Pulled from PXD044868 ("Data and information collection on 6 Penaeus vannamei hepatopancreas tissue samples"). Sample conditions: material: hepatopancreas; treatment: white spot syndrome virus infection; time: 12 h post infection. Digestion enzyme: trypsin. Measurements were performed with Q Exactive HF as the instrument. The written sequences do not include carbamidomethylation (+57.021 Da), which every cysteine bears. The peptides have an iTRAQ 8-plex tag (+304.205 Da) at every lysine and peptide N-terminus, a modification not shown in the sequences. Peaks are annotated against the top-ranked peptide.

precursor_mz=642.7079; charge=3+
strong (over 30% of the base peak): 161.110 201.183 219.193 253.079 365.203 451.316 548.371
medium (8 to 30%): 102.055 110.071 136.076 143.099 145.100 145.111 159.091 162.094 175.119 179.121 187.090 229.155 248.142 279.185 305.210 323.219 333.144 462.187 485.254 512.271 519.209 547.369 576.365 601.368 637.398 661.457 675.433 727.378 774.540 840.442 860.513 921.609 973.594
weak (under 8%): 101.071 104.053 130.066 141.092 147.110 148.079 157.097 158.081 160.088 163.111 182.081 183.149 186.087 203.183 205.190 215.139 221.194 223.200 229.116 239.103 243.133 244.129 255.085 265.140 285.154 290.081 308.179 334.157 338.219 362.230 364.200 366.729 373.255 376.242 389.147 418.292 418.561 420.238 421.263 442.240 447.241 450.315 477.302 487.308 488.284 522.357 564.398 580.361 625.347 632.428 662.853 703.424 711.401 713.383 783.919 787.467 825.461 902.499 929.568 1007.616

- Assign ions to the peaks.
  y1 (451.316), y2 (580.361), y3 (711.401), y4 (840.442), b2 (477.302), b3 (576.365), b4 (675.433), b6 (860.513), b7 (973.594), a3 (548.371), int. VGQ (285.154), Imm-Q (101.071), Imm-E (102.055), Imm-M (104.053), tag ion (305.210)

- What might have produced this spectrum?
  TAVVGQLIEMEK
Conf.: 0.99

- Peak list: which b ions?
  b2, b3, b4, b6 and b7.

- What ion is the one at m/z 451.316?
  The ion observed at m/z 451.316 is y1. It represents the last residue (K), charge 1+.

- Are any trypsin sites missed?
  Zero missed sites.